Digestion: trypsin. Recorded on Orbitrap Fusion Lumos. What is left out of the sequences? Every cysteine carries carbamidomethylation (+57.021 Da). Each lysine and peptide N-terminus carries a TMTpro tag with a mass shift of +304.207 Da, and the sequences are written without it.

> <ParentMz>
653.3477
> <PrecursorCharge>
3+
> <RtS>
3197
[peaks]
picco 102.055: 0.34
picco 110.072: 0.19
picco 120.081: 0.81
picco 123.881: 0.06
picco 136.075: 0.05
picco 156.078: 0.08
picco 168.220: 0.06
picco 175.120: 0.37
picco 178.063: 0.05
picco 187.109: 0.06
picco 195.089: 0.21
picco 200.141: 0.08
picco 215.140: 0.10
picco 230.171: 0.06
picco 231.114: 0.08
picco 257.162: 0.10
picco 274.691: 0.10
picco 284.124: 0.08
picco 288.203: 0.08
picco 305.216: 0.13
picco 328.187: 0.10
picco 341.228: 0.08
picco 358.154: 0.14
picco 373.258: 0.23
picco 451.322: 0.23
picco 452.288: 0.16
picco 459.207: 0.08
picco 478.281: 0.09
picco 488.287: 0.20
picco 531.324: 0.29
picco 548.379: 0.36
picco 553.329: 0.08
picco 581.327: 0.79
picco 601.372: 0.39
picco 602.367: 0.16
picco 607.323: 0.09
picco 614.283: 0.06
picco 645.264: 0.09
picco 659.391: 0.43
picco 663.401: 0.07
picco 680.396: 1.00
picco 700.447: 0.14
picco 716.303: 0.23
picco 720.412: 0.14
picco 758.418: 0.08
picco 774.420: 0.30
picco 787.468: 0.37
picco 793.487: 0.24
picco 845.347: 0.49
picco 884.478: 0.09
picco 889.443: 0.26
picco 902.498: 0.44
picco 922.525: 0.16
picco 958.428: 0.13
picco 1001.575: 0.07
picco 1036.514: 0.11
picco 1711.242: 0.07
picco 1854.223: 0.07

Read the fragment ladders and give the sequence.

A neutral mass of 1957.021 Da follows from the precursor at m/z 653.3477 with charge 3+.

y series read C-terminus first; origin at water plus a proton (19.018):
y1 175.120: +156.102 = R
y2 288.203: +113.083 = L/I
y? 531.324: +243.121 = a gap (could be R + S, in either order)
y? 602.367: +71.043 = A
y? 659.391: +57.024 = G
y? 774.420: +115.029 = D
y? 889.443: +115.023 = D
y? 1036.514: +147.071 = F
The last y ion falls 921.51 short of MH+, which corresponds to a gap (residues unknown)

b ions read from the N-terminal end; the starting point is a proton (1.007):
b1 452.288: +451.281 = F with the terminal +304.21
b2 581.327: +129.039 = E
b3 680.396: +99.069 = V
b4 793.487: +113.091 = L/I
b5 922.525: +129.038 = E

Together the steps give FEVLEFDDGA<243.121>LR, with each open stretch written as its mass. L is written for L/I.

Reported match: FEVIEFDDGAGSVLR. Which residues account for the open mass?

243.121: GSV, 243.122 by calculation
The whole peptide comes to 1957.012 Da, against 1957.021 measured.

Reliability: 99%
Explained peaks: 102.055 -> imm E | 120.081 -> imm F | 175.120 -> y1 | 187.109 -> int SV | 257.162 -> y5-H2O^2+ | 288.203 -> y2 | 305.216 -> whole tag | 452.288 -> b1 | 531.324 -> y5 | 553.329 -> a2 | 581.327 -> b2 | 602.367 -> y6 | 659.391 -> y7 | 680.396 -> b3 | 774.420 -> y8 | 793.487 -> b4 | 889.443 -> y9 | 922.525 -> b5 | 1036.514 -> y10